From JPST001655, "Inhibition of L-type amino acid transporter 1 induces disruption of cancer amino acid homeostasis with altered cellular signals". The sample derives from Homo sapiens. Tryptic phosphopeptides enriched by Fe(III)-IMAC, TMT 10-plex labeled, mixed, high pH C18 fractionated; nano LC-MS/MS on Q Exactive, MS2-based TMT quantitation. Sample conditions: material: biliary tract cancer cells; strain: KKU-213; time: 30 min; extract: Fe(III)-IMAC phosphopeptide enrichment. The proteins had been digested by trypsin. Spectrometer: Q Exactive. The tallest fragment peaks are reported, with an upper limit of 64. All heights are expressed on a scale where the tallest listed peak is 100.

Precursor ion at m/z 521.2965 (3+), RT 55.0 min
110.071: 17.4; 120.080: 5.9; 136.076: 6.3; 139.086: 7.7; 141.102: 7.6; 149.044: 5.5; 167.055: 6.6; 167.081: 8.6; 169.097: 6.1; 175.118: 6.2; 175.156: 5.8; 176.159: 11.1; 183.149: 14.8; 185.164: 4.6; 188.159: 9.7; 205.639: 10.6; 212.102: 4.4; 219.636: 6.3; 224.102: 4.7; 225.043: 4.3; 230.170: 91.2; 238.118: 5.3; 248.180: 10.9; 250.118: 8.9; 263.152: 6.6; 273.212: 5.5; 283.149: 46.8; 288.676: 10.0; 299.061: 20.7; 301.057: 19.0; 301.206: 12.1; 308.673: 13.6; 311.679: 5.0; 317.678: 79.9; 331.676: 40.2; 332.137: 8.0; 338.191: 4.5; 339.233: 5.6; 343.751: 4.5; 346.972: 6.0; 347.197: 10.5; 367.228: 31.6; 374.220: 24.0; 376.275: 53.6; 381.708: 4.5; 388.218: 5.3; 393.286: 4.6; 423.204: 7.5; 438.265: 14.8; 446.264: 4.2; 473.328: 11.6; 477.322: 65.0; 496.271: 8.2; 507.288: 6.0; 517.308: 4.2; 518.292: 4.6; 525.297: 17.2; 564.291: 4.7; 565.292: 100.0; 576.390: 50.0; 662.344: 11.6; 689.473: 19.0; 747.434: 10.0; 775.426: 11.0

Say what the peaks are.
y1 +K[TMT6plex] = 376.275, y2 +T = 477.322, y3 +V = 576.390, y4 +L = 689.473, b1 +[TMT6plex]-H = 367.228, b2 +E = 496.271, b3++ +S[Phospho] = 332.137, y7-NH3++ = 525.297, b3-H3PO4 = 565.292, b3-H3PO4++ = 283.149, b4-H3PO4 = 662.344, b4-H3PO4++ = 331.676, b5-H3PO4 = 775.426, b5-H3PO4++ = 388.218, a1 = 339.233, H immonium = 110.071, intact tag = 230.170

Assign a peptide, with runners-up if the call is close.
[TMT6plex]-HES[Phospho]PLLVTK[TMT6plex]
Assignment confidence: 0.99

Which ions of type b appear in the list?
b1, b2 and b3.

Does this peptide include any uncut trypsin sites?
None were missed.

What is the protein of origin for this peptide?
Run domain Beclin-1-interacting and cysteine-rich domain-containing protein (RUBCN, Q92622), residues 195 to 203.

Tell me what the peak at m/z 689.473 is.
The peak at m/z 689.473 is assigned to y4, which represents the last 4 residues (LVTK), charge 1+.